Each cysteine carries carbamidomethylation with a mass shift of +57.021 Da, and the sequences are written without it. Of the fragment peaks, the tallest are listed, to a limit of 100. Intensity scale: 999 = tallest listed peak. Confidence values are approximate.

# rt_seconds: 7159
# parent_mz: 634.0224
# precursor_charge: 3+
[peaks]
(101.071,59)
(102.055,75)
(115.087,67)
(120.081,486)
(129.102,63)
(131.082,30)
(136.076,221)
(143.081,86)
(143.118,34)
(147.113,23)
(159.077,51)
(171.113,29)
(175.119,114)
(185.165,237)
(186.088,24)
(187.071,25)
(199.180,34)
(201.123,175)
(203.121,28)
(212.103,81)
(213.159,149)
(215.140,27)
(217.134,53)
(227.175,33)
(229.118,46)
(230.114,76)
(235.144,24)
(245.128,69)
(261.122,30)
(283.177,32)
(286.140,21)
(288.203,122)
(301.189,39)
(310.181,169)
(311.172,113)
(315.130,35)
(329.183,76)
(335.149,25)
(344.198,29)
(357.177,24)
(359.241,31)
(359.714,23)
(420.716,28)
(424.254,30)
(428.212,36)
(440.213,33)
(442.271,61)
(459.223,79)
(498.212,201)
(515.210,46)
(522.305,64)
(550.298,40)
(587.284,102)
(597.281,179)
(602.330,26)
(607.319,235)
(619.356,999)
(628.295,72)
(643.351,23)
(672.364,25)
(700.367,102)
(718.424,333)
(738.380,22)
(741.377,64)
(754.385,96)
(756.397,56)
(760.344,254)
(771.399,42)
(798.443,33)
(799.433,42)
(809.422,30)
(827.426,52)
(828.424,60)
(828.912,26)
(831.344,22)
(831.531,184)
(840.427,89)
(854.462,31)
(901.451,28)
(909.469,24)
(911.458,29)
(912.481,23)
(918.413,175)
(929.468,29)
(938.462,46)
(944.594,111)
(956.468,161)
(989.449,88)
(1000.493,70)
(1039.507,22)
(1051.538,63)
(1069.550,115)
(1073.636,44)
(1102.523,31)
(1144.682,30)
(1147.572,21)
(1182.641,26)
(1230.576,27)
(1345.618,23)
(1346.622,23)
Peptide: AASVIGEQAELIVPYLAR
Confidence: 80%
Alternatives: AASVLGEQAELIVPYLAR [20%]
Precursor neutral mass: 1899.045 Da
What each peak is for the first candidate: y5 619.356, y6 718.424, Imm-Y 136.076, y5++ 310.181, b10 956.468, b11 1069.550, y1 175.119, b4-H2O 311.172, y8 944.594, b2 143.081, b3-H2O 212.103, b4 329.183, b3 230.114, Imm-E 102.055, a2 115.087, y4 522.305, b11-H2O 1051.538, b5 442.271, Imm-Q 101.071, b8 756.397, b9 827.426, internal AS 159.077, b10-H2O 938.462, y9 1073.636, a4 301.189, internal IGEQ 428.212, internal GEQ 315.130, internal IG-CO 143.118, internal LI-CO 199.180, internal LI 227.175, y3 359.241, b5-H2O 424.254, b9-H2O 809.422, internal PY 261.122, y10 1144.682, internal AS-CO 131.082, internal IG 171.113, b12 1182.641, y5-NH3 602.330, internal GE 187.071, y6++ 359.714, b8-H2O 738.380
Further peaks fit a co-eluting peptide: IVPFVDGALASAYVYCR [z=3] - b2 213.159, y2 335.149, y3 498.212, y4 597.281, y5 760.344, b8 799.433, y7 918.413, y8 989.449, y12 1345.618

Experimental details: Digest: trypsin. Note that the data were acquired on Orbitrap Exploris 480 with HCD fragmentation.